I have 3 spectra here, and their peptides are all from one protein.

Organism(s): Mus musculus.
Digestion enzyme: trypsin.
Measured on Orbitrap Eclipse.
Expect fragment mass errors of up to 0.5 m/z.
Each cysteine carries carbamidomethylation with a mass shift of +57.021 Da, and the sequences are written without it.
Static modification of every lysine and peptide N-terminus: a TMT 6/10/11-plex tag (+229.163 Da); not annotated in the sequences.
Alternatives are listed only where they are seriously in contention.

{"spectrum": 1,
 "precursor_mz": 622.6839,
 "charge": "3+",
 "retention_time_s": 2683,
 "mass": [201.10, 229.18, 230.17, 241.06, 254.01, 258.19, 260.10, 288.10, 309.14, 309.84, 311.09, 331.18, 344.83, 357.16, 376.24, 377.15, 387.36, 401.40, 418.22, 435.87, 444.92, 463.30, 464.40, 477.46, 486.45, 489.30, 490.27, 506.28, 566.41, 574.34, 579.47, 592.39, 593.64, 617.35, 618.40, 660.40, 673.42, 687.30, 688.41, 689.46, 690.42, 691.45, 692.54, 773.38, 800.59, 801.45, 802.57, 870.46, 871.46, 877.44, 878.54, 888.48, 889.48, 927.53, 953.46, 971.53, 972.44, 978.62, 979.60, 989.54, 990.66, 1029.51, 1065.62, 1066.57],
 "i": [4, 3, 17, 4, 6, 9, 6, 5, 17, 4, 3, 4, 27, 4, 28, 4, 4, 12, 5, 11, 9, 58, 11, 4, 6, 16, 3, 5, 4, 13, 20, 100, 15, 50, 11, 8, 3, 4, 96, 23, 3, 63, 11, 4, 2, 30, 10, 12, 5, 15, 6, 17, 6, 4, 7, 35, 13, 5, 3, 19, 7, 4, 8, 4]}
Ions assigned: 309.14 [b4++], 331.18 [b1+], 344.83 [b5++], 376.24 [y1+], 377.15 [y1+ M+1], 401.40 [b6++], 418.22 [b2+], 435.87 [b7-H2O++], 444.92 [b7++], 463.30 [y2+], 464.40 [y2+ M+1], 489.30 [b3+], 490.27 [b3+ M+1], 574.34 [y3-H2O+], 579.47 [b9-H2O++], 592.39 [y3+], 617.35 [b4+], 618.40 [b4+ M+1], 660.40 [a5+], 673.42 [y4-H2O+], 688.41 [b5+], 691.45 [y4+], 692.54 [y4+ M+1], 801.45 [b6+], 802.57 [b6+ M+1], 870.46 [b7-H2O+], 877.44 [y5+], 878.54 [y5+ M+1], 888.48 [b7+], 889.48 [b7+ M+1], 971.53 [b8-H2O+], 972.44 [b8-H2O+ M+1], 978.62 [y6+], 979.60 [y6+ M+1], 989.54 [b8+], 990.66 [b8+ M+1], 1065.62 [y7+], 1066.57 [y7+ M+1]
Sequence: TSAQAISTWVESK 0.99

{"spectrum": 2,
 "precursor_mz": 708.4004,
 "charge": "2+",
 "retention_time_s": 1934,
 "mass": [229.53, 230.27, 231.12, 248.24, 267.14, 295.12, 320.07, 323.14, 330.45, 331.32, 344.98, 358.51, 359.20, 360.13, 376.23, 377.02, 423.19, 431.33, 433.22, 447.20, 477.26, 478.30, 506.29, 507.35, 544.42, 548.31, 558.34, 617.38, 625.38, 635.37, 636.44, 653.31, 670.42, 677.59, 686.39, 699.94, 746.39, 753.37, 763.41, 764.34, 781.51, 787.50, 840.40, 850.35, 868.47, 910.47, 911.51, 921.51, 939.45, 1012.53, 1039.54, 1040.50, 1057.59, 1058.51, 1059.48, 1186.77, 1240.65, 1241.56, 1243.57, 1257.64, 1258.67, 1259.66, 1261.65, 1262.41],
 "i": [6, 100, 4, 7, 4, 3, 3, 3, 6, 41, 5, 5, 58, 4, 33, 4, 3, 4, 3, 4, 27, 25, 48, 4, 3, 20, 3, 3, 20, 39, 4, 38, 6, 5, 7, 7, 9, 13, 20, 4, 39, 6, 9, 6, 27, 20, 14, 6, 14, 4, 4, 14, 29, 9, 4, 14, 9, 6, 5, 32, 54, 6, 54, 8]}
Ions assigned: 331.32 [a1+], 359.20 [b1+], 360.13 [b1+ M+1], 376.23 [y1+], 477.26 [y2+], 506.29 [b2+], 507.35 [b2+ M+1], 548.31 [y3+], 617.38 [y4-H2O+], 625.38 [a3+], 635.37 [y4+], 636.44 [y4+ M+1], 653.31 [b3+], 746.39 [y5-NH3+], 753.37 [a4+], 763.41 [y5+], 781.51 [b4+], 840.40 [a5+], 850.35 [b5-H2O+], 868.47 [b5+], 910.47 [y6+], 911.51 [y6+ M+1], 921.51 [b6-H2O+], 939.45 [b6+], 1012.53 [a7+], 1039.54 [y7-H2O+], 1040.50 [b7+], 1057.59 [y7+], 1058.51 [y7+ M+1]
Sequence: EFFQSATK 0.99

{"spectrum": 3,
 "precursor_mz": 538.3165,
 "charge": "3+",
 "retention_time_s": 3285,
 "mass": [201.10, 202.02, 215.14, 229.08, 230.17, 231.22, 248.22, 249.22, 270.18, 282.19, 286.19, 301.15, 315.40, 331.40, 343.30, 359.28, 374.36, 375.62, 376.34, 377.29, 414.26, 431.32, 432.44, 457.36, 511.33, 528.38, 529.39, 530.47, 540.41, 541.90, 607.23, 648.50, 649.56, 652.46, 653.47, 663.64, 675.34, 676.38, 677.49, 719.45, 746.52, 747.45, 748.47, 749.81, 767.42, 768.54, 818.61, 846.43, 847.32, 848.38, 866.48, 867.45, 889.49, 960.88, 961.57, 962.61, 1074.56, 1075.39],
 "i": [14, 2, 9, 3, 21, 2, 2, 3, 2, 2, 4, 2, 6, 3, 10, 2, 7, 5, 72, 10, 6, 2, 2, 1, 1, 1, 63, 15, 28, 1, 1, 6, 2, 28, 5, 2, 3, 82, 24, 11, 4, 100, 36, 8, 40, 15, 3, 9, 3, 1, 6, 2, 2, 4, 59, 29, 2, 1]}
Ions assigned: 270.18 [y2++], 315.40 [a1+], 343.30 [b1+], 359.28 [y1-NH3+], 374.36 [b5++], 376.34 [y1+], 377.29 [y1+ M+1], 414.26 [b2+], 529.39 [b3+], 530.47 [b3+ M+1], 648.50 [a4+], 652.46 [y3+], 653.47 [y3+ M+1], 676.38 [b4+], 677.49 [b4+ M+1], 719.45 [a5+], 747.45 [b5+], 748.47 [b5+ M+1], 767.42 [y4+], 768.54 [y4+ M+1], 846.43 [b6+], 847.32 [b6+ M+1], 866.48 [y5+], 867.45 [y5+ M+1], 961.57 [b7+], 962.61 [b7+ M+1], 1074.56 [b8+], 1075.39 [b8+ M+1]
Sequence: IADFAVDLYK 0.99

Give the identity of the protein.
Serpin I2 (Serpini2, Q9JK88).

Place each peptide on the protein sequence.
IADFAVDLYK (26-35), EFFQSATK (129-136), TSAQAISTWVESK (145-157).

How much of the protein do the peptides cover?
A total of 31 of 405 residues (8%).